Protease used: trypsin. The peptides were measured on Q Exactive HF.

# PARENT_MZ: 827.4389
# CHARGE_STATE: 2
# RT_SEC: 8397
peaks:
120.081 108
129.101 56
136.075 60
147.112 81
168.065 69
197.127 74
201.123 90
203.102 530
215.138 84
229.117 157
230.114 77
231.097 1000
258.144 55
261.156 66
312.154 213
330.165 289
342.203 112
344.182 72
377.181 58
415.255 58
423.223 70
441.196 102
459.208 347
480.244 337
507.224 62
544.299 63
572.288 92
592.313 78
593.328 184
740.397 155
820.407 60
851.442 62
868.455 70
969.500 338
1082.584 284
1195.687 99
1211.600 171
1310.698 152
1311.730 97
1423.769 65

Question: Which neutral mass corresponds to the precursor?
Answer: 1652.863 Da, the result of (m/z minus 1.00728) times 2.

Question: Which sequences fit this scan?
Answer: TEIDIITQFLGFEK
Assignment confidence: very strong

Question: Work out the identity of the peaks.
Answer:
120.081 imm(F)
129.101 y1-H2O
147.112 y1
197.127 IT-H2O internal
201.123 ID-CO internal
203.102 a2
215.138 IT internal
229.117 ID internal
230.114 TQ internal
231.097 b2
258.144 y2-H2O
342.203 IDI internal
344.182 b3
377.181 TQF internal
423.223 y3
441.196 b4-H2O
459.208 b4
480.244 y4
544.299 a5
572.288 b5
593.328 y5
740.397 y6
868.455 y7
969.500 y8
1082.584 y9
1310.698 y11
1423.769 y12